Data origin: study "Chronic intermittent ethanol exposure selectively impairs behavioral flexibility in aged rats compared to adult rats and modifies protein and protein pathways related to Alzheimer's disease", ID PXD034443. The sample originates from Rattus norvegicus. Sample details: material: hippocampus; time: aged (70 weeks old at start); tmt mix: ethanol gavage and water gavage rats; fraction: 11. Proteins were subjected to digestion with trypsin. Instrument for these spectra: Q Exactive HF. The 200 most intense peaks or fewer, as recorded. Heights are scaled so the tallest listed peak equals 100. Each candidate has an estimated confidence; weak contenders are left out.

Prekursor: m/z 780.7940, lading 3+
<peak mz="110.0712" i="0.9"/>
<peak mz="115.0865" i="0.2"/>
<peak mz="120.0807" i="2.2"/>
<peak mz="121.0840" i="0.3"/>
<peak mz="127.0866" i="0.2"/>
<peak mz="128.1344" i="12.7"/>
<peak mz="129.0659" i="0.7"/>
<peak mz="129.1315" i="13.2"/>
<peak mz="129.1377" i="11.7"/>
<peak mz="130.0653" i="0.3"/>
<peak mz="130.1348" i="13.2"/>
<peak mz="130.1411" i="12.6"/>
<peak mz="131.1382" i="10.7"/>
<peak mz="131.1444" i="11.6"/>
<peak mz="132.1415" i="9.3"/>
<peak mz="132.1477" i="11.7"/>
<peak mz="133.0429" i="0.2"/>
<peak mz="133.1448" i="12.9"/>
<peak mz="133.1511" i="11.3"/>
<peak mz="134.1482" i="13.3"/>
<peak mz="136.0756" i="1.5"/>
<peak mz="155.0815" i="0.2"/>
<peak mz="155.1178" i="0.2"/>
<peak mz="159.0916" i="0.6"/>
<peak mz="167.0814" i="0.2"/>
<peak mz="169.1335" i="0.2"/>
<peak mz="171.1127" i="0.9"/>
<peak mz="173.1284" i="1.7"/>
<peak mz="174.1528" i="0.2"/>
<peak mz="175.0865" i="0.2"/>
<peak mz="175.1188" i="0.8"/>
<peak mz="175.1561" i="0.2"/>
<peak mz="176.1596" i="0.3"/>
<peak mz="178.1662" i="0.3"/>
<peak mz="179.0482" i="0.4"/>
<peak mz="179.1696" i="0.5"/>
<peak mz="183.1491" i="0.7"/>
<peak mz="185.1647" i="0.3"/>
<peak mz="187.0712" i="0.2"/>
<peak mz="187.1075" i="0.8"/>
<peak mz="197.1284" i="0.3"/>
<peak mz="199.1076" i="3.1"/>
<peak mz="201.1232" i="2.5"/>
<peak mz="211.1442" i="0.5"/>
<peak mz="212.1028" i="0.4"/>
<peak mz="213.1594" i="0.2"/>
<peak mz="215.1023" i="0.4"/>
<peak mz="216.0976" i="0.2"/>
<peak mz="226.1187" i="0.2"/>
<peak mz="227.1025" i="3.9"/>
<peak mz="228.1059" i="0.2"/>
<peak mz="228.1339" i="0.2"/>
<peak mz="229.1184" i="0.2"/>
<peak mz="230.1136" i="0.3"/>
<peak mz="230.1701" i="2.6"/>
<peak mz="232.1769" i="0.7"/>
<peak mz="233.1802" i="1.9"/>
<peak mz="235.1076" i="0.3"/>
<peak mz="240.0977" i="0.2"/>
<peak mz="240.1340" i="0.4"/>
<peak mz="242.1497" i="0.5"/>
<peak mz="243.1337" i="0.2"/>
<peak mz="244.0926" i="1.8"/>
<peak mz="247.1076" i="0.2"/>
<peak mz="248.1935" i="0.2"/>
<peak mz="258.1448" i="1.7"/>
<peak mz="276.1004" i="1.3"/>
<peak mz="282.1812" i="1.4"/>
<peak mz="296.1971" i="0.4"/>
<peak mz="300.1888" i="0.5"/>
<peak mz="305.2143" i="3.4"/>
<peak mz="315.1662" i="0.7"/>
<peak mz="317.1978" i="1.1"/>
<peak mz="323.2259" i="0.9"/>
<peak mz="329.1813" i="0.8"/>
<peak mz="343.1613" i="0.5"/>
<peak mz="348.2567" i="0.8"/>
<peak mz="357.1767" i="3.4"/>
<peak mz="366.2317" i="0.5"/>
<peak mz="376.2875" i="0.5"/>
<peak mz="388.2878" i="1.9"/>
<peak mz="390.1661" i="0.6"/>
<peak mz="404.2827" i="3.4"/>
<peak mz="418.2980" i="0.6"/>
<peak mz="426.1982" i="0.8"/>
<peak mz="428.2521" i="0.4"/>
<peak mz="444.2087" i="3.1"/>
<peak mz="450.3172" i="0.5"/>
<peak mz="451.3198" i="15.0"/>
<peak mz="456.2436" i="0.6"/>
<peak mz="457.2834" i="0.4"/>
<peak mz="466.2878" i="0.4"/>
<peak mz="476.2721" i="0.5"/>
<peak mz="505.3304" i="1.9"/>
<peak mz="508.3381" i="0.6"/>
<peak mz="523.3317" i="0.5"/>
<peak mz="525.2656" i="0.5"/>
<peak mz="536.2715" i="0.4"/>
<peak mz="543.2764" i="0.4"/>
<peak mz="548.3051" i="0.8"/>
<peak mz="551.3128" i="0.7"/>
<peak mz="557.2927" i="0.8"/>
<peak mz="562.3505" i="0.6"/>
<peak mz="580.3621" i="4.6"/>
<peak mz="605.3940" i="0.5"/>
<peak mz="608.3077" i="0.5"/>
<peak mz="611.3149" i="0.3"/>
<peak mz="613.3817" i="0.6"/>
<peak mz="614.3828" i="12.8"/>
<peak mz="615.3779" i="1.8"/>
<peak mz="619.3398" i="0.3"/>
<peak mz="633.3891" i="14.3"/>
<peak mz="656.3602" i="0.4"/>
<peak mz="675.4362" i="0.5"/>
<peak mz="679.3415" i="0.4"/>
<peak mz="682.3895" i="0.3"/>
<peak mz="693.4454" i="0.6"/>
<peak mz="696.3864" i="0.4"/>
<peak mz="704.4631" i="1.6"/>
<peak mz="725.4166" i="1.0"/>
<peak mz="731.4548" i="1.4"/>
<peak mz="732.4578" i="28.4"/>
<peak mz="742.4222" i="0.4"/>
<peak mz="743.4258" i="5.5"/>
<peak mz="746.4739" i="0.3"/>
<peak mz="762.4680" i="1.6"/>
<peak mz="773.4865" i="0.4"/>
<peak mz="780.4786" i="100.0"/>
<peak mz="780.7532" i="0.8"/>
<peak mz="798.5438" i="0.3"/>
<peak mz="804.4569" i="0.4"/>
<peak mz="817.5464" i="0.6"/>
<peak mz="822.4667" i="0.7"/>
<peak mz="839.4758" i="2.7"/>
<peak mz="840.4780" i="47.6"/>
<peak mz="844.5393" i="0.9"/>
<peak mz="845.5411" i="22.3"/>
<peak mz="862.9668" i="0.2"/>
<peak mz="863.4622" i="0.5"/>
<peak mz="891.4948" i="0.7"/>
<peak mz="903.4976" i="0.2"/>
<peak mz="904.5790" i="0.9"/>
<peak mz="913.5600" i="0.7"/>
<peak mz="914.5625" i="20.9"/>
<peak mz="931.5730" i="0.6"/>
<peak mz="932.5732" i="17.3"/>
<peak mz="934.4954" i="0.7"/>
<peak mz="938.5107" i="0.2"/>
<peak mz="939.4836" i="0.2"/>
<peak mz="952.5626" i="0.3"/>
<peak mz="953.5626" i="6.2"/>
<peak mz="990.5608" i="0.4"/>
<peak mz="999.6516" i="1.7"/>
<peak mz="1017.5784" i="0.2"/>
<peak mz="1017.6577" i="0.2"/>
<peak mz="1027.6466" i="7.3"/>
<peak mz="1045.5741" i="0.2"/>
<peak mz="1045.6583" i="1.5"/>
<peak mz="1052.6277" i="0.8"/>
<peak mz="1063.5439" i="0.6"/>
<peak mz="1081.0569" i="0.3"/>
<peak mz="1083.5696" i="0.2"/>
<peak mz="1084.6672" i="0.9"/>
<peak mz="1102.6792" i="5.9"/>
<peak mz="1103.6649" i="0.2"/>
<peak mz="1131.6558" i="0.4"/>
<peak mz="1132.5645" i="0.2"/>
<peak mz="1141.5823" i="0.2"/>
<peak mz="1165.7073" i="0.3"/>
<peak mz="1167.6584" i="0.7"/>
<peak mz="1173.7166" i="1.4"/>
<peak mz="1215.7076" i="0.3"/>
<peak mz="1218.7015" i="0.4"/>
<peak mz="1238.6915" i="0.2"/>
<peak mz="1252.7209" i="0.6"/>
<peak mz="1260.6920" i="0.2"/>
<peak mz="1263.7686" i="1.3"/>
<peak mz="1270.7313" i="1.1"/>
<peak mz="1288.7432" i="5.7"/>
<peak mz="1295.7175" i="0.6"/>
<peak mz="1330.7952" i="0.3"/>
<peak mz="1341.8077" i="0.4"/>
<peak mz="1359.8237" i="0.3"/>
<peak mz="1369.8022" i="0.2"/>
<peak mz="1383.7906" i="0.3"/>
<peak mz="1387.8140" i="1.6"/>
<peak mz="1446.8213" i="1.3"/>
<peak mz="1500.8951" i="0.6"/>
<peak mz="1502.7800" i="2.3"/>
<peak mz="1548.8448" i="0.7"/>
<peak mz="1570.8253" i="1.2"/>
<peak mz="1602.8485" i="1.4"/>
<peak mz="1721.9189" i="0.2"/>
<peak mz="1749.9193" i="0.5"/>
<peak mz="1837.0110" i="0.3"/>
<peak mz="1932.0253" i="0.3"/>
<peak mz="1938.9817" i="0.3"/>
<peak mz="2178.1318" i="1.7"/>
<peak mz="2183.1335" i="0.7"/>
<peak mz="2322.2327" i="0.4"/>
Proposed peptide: (+304.21)-VTQVLSLGADVLPEYK(+304.21) - 99%
Formula: C95[13C]14H180N20[15N]4O31
Precursor error: +0.2 ppm
Explained intensity: 69%
Neutral mass: 2339.360 Da
Order not fixed by the main ion series: none
Annotated peaks: 451.3198 y1; 614.3828 y2; 743.4258 y3; 840.4780 y4; 953.5626 y5; 1052.6277 y6; 1167.6584 y7; 1238.6915 y8; 1295.7175 y9; 404.2827 b1; 505.3304 b2; 633.3891 b3; 732.4578 b4; 845.5411 b5; 932.5732 b6; 1045.6583 b7; 1102.6792 b8; 1173.7166 b9; 1288.7432 b10; 1387.8140 b11; 1500.8951 b12; 725.4166 y3-18; 822.4667 y4-18; 696.3864 y10-17^2; 615.3779 b3-18; 914.5625 b6-18; 1027.6466 b7-18; 1084.6672 b8-18; 1270.7313 b10-18; 1369.8022 b11-18; 376.2875 a1; 605.3940 a3; 704.4631 a4; 817.5464 a5; 904.5790 a6; 1017.6577 a7; 1359.8237 a11; 129.0659 int(GA); 171.1127 int(LG); 173.1284 int(LS-28); 183.1491 int(LP-28); 185.1647 int(VL-28); 187.0712 int(AD); 187.1075 int(DV-28); 199.1076 int(PE-28); 201.1232 int(LS); 211.1442 int(LP); 212.1028 int(TQ-18); 213.1594 int(VL); 215.1023 int(DV); 227.1025 int(PE); 228.1339 int(QV); 230.1136 int(TQ); 240.1340 int(SLG-18); 242.1497 int(LGA); 244.0926 int(GAD); 258.1448 int(SLG); 329.1813 int(TQV); 343.1613 int(GADV); 357.1767 int(LGAD); 390.1661 int(PEY); 428.2521 int(QVLS); 136.0756 Y immonium; 305.2143 cleaved tag; 128.1344 reporter ion; 129.1315 reporter ion; 129.1377 reporter ion; 130.1348 reporter ion; 130.1411 reporter ion; 131.1382 reporter ion; 131.1444 reporter ion; 132.1415 reporter ion; 132.1477 reporter ion; 133.1448 reporter ion; 133.1511 reporter ion; 134.1482 reporter ion; 228.1059 int(PE) isotope